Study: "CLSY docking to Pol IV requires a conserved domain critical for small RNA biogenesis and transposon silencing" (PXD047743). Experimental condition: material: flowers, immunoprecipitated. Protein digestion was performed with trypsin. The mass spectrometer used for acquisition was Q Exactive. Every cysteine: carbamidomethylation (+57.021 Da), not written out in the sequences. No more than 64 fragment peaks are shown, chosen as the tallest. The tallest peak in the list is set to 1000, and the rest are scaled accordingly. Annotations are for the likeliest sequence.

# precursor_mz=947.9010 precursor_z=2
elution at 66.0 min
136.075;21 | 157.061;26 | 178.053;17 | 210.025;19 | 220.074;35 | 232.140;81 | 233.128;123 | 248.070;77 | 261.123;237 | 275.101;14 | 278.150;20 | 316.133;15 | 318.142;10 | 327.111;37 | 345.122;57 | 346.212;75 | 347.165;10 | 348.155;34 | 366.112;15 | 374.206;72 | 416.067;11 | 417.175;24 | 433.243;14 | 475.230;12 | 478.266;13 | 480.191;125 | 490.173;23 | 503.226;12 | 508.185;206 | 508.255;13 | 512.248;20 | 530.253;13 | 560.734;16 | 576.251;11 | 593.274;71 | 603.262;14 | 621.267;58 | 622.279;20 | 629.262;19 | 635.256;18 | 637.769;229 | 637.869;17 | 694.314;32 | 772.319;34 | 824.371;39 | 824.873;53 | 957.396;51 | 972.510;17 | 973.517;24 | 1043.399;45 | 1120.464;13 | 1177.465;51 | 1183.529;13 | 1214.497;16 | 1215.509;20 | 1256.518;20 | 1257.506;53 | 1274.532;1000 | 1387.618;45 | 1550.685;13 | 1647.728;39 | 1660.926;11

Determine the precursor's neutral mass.
Result 1893.787 Da; calc: (m/z − 1.00728) × 2.

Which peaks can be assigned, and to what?
232.140 -> y2, 347.165 -> y3, 475.230 -> y4, 635.256 -> y5, 772.319 -> y6, 957.396 -> y8, 1120.464 -> y9, 560.734 -> y9 2+, 1274.532 -> y11, 637.769 -> y11 2+, 1387.618 -> y12, 694.314 -> y12 2+, 1550.685 -> y13, 1647.728 -> y14, 824.371 -> y14 2+, 248.070 -> b2, 345.122 -> b3, 508.185 -> b4, 621.267 -> b5, 1256.518 -> y11-H2O, 1257.506 -> y11-NH3, 629.262 -> y11-NH3 2+, 327.111 -> b3-H2O, 490.173 -> b4-H2O, 603.262 -> b5-H2O, 220.074 -> a2, 480.191 -> a4, 593.274 -> a5, 233.128 -> int PY-CO, 261.123 -> int PY, 318.142 -> int PGY, 348.155 -> int SPY, 374.206 -> int PYI, 503.226 -> int PGYGQ, 136.075 -> immonium Y, 824.873 -> y14 2+ M+1

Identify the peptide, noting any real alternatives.
1) CSPYIPGYGQHCQDGR, confident

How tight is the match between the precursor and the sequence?
The theoretical value, m/z 947.9016, yields a relative error of -0.6 ppm.

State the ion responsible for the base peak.
m/z 1274.532 is assigned as y11, that is, the last 11 residues (PGYGQHCQDGR), charge 1+.

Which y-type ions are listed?
y2, y3, y4, y5, y6, y8, y9, y11, y12, y13 and y14.

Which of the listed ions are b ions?
b2, b3, b4 and b5.